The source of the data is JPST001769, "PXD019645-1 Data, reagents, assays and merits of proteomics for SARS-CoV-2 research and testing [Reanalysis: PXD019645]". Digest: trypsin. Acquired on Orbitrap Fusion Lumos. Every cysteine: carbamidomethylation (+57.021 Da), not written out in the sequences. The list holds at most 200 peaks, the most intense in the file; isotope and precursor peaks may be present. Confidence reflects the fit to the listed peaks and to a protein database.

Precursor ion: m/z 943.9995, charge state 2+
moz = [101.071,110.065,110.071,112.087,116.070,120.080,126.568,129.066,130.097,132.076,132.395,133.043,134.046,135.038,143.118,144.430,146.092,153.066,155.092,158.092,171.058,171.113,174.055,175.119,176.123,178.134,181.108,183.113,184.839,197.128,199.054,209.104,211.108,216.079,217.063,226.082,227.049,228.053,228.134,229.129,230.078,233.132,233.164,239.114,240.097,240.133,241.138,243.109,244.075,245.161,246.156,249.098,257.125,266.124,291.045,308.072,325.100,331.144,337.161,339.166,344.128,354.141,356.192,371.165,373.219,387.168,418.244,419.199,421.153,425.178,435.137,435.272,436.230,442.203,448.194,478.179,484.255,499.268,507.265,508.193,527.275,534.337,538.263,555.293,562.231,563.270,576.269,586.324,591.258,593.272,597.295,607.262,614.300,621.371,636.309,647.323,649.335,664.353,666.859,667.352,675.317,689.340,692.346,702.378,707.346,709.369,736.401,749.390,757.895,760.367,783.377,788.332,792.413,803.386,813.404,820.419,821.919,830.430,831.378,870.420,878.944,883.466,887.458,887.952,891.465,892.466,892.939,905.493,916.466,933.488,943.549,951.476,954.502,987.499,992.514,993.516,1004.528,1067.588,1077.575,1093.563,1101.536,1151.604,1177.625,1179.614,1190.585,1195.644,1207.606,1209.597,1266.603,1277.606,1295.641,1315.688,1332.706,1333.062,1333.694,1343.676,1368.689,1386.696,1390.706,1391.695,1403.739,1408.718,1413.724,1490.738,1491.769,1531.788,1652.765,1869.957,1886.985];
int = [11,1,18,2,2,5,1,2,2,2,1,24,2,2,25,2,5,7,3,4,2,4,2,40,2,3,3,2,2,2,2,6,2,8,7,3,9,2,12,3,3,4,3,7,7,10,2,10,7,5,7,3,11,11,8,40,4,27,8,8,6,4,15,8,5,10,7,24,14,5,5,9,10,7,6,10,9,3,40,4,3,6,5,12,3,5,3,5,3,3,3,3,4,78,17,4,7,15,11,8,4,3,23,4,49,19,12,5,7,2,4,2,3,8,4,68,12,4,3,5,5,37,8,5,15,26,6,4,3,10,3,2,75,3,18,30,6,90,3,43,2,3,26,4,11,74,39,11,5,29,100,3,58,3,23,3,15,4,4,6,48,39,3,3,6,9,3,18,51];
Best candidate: LNQQAHQLAFDSVFLR
How sure: 0.99
Also possible: n/a
PTMs: none
Elemental formula: C85H131N25O24
Theoretical neutral mass: 1885.9799 Da
Precursor error: +2.4 ppm
Share of listed intensity explained: 45%
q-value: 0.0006
Ions assigned: 1067.588 y9; 621.371 y5; 954.502 y8; 1195.644 y10; 1332.706 y11; 1886.985 precursor; 1403.739 y12; 175.119 y1; 883.466 y7; 1177.625 y10-H2O; 692.346 b6; 110.071 immonium H; 356.192 b3; 664.353 a6; 228.134 b2; 736.401 y6; 821.919 y14-NH3^2+; 555.293 b5; 257.125 int. QQ; 266.124 int. HQ; 666.859 y11^2+; 101.071 immonium Q; 933.488 b8; 243.109 int. NQ; 1531.788 y13; 435.272 y3; 484.255 b4; 371.165 int. NQQ; 803.386 b7-NH3; 887.458 y15^2+; 339.166 b3-NH3; 337.161 int. QAH; 418.244 y3-NH3; 442.203 int. NQQA; 757.895 y13-NH3^2+; 209.104 int. AH; 1004.528 b9; 534.337 y4; 120.080 immonium F; 878.944 y15-NH3^2+; 538.263 b5-NH3; 887.952 y15^2+ isotope; 675.317 b6-NH3; 830.430 y14^2+; 158.092 y1-NH3; 702.378 y12^2+; 905.493 a8; 916.466 b8-NH3; 1151.604 b10; 987.499 b9-NH3; 1315.688 y11-NH3; 229.129 int. QQ-CO; 181.108 int. AH-CO; 176.123 y1 isotope; 211.108 b2-NH3; 112.087 immonium R-NH3